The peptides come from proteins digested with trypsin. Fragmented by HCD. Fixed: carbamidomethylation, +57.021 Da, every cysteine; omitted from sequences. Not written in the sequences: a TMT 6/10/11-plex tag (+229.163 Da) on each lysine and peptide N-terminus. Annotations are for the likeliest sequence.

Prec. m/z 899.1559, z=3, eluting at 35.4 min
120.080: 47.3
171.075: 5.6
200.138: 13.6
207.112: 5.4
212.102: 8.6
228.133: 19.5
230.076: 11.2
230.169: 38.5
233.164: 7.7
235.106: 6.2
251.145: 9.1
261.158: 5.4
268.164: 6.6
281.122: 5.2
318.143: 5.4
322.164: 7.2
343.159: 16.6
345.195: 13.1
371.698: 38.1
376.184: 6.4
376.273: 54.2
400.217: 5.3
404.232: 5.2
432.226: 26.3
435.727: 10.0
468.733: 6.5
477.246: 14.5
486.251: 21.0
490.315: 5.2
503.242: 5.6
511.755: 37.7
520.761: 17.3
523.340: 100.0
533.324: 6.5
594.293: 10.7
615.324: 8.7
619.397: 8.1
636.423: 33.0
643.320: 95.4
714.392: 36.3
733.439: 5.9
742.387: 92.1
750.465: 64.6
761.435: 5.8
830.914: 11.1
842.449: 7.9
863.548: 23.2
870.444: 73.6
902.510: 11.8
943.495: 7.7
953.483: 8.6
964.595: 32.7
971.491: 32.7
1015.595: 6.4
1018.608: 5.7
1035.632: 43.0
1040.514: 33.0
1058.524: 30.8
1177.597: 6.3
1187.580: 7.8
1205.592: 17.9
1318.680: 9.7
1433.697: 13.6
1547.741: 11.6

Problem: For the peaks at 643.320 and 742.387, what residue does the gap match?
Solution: The separation is 99.067, consistent with valine (V) at residue mass 99.068.

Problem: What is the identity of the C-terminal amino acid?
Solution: Lysine, symbol K.

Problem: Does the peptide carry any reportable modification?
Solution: Negative.

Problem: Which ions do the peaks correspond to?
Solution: 523.340 y2 | 643.320 b4 | 742.387 b5 | 870.444 b6 | 750.465 y4 | 376.273 y1 | 120.080 F immonium | 1035.632 y7 | 230.169 tag ion | 714.392 a5 | 636.423 y3 | 1040.514 b8-H2O | 964.595 y6 | 971.491 b7 | 1058.524 b8 | 432.226 b2 | 863.548 y5 | 228.133 int. VQ | 1205.592 b9 | 343.159 int. LDN | 200.138 int. VQ-CO | 1433.697 b11 | 345.195 b1 | 1547.741 b12 | 230.076 int. DN | 1318.680 b10 | 615.324 a4 | 212.102 int. PN | 953.483 b7-H2O | 619.397 y3-NH3 | 842.449 a6 | 1187.580 b9-H2O | 233.164 int. FL-CO | 943.495 a7 | 376.184 int. FLD | 1177.597 a9 | 235.106 int. SF | 733.439 y4-NH3 | 1018.608 y7-NH3 | 207.112 int. SF-CO | 261.158 int. FL | 400.217 int. NIAT | 404.232 a2

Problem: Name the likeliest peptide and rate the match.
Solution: DSPNVQTSFLDNIATLNIFK
Probability: 0.99